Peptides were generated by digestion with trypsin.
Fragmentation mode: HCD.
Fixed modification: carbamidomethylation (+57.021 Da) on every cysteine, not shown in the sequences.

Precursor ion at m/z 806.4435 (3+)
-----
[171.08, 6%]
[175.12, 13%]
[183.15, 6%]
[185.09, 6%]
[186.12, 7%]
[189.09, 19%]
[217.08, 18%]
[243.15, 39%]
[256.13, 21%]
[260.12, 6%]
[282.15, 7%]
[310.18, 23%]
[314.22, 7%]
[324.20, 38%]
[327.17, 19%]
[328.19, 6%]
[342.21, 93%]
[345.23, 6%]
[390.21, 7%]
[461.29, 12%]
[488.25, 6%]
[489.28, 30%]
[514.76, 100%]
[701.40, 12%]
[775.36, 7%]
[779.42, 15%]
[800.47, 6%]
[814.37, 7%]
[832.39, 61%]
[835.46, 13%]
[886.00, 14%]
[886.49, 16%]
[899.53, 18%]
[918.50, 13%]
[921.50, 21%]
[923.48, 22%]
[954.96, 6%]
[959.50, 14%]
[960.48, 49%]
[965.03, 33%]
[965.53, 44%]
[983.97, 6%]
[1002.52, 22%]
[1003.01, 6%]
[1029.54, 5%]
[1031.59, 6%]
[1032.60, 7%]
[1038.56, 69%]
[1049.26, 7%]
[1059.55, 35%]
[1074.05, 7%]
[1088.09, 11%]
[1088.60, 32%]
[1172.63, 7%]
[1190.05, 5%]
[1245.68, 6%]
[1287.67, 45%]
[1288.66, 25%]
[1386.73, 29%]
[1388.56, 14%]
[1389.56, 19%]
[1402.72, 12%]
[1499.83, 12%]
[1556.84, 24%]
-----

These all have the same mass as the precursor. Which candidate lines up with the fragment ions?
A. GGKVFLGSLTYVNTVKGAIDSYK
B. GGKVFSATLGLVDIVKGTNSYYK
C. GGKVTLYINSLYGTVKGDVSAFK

Selected: B, GGKVFSATLGLVDIVKGTNSYYK.

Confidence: high
Annotated peaks:
m/z 186.12: int GK
m/z 243.15: b(3)
m/z 260.12: int SAT
m/z 310.18: y(2)
m/z 314.22: a(4)
m/z 324.20: b(4)-H2O
m/z 328.19: int LVD
m/z 342.21: b(4)
m/z 461.29: a(5)
m/z 489.28: b(5)
m/z 775.36: y(6)
m/z 814.37: y(7)-H2O
m/z 832.39: y(7)
m/z 835.46: y(15)^2+
m/z 886.00: y(16)^2+
m/z 918.50: b(10)
m/z 921.50: y(17)^2+
m/z 960.48: y(8)
m/z 965.03: y(18)^2+
m/z 965.53: y(18)^2+ 13C
m/z 1029.54: y(19)-H2O^2+
m/z 1031.59: b(11)
m/z 1032.60: b(11) 13C
m/z 1038.56: y(19)^2+
m/z 1059.55: y(9)
m/z 1088.09: y(20)^2+
m/z 1172.63: y(10)
m/z 1245.68: b(13)
m/z 1287.67: y(11)
m/z 1386.73: y(12)
m/z 1499.83: y(13)
m/z 1556.84: y(14)